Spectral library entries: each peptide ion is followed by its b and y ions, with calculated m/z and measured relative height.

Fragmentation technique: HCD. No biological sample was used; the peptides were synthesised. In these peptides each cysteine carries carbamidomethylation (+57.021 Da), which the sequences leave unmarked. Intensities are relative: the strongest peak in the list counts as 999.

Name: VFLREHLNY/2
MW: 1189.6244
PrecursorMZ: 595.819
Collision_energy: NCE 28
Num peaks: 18
182.081 80 y1
247.144 110 b2
296.124 280 y2
391.719 270 b6++
409.208 60 y3
448.261 290 b7++
472.751 40 y7++
505.283 999 b8++
516.329 40 b4
546.285 140 y8++
645.372 70 b5
675.310 20 y5
782.431 529 b6
831.411 60 y6
895.515 430 b7
944.495 180 y7
1009.558 30 b8
1091.563 60 y8

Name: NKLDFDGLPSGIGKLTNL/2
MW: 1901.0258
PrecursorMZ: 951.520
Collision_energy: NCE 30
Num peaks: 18
132.102 50 y1
243.145 390 b2
246.145 110 y2
356.229 320 b3
471.256 180 b4
645.393 330 y6
733.352 180 b6
778.428 90 b15++
815.499 170 y8
828.951 190 b16++
885.973 140 b17++
902.531 130 y9
903.457 669 b8
999.583 999 y10
1169.689 140 y12
1257.647 130 b12
1284.716 110 y13
1431.784 90 y14

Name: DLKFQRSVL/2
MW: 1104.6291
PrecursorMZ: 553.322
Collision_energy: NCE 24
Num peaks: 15
132.102 140 y1
229.118 100 b2
231.170 20 y2
357.213 80 b3
394.724 20 b6++
438.240 50 b7++
439.266 939 y7++
487.775 759 b8++
495.808 999 y8++
504.282 90 b4
602.362 210 y5
632.340 100 b5
749.430 749 y6
875.473 20 b7
877.525 130 y7

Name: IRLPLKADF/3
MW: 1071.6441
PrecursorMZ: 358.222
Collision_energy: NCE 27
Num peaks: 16
166.086 230 y1
192.142 50 b3++
240.668 50 b4++
270.192 460 b2
281.113 50 y2
345.695 120 y6++
352.150 10 y3
361.258 20 b6++
383.277 999 b3
396.776 140 b7++
454.290 659 b8++
480.245 400 y4
593.329 170 y5
593.413 280 b5
690.382 90 y6
721.508 30 b6

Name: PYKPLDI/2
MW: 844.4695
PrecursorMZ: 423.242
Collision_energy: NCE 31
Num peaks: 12
132.102 340 y1
247.129 200 y2
261.123 250 b2
357.695 220 b6++
360.213 60 y3
389.218 210 b3
457.266 999 y4
486.271 40 b4
585.361 360 y5
599.355 60 b5
714.382 150 b6
748.424 270 y6

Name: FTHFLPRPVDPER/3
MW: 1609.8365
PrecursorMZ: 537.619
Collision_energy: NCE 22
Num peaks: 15
175.119 100 y1
249.123 125 b2
386.182 250 b3
401.214 750 y3
450.248 100 b7++
483.262 325 y8++
533.251 125 b4
539.804 325 y9++
605.822 825 b10++
613.338 999 y10++
646.335 100 b5
681.867 675 y11++
712.362 50 y6
718.870 75 b12++
732.391 75 y12++

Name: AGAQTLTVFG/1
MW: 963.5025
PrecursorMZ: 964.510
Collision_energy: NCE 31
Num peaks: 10
129.066 165 b2
200.103 702 b3
223.108 209 y2
322.176 55 y3
328.162 999 b4
429.209 779 b5
542.293 450 b6
643.341 351 b7
742.409 154 b8
889.478 66 b9

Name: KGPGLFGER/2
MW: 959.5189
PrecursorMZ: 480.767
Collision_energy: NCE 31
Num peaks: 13
175.119 120 y1
186.124 60 b2
361.183 80 y3
388.208 450 y7++
416.719 30 y8++
453.282 20 b5
508.251 230 y4
600.350 10 b6
621.336 100 y5
678.357 260 y6
775.410 370 y7
786.414 30 b8
832.431 999 y8

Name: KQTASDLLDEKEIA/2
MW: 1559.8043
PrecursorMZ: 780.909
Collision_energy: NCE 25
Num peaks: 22
203.139 25 y2
257.161 50 b2
358.208 50 b3
429.246 50 b4
460.277 75 y4
589.319 100 y5
615.322 150 b11++
631.305 125 b6
679.844 999 b12++
704.346 75 y6
716.862 50 y13++
736.386 974 b13++
744.389 100 b7
817.430 50 y7
857.473 175 b8
930.514 50 y8
972.500 200 b9
1101.542 175 b10
1132.573 50 y10
1203.610 25 y11
1229.637 75 b11
1304.658 75 y12

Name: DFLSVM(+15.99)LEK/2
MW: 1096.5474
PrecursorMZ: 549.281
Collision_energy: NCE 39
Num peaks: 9
147.113 245 y1
263.103 999 b2
276.155 265 y2
376.187 41 b3
389.239 377 y3
536.275 306 y4
635.343 214 y5
722.375 652 y6
835.459 316 y7

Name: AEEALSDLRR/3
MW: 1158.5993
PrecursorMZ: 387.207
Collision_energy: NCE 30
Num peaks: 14
175.119 220 y1
201.087 360 b2
222.656 460 y3++
280.169 30 y4++
323.685 180 y5++
330.130 50 b3
380.227 240 y6++
415.746 599 y7++
444.304 80 y3
480.267 999 y8++
544.788 290 y9++
559.331 20 y4
646.363 70 y5
759.447 20 y6

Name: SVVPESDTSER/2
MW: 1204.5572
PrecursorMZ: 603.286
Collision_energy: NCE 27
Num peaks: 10
187.108 330 b2
286.176 130 b3
460.701 999 y8++
492.241 30 y4
510.236 240 y9++
607.268 10 y5
694.300 100 y6
823.343 50 y7
920.396 909 y8
1019.464 70 y9

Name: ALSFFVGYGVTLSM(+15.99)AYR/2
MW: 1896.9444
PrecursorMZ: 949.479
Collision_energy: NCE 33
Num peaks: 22
175.119 152 y1
185.128 215 b2
272.160 253 b3
338.182 51 y2
409.219 114 y3
419.229 101 b4
507.258 38 y9++
556.255 51 y4
566.297 126 b5
643.287 190 y5
665.366 38 b6
722.387 13 b7
756.371 114 y6
857.419 379 y7
885.451 13 b8
942.472 13 b9
956.487 152 y8
1013.508 670 y9
1176.572 240 y10
1233.593 999 y11
1332.662 367 y12
1479.730 126 y13

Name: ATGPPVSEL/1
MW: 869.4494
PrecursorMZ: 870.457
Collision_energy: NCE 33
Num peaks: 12
173.092 10 b2
230.114 20 b3
327.166 140 b4
348.177 30 y3
424.219 70 b5
523.287 270 b6
544.298 190 y5
610.320 90 b7
641.350 999 y6
698.372 180 y7
739.362 90 b8
799.420 20 y8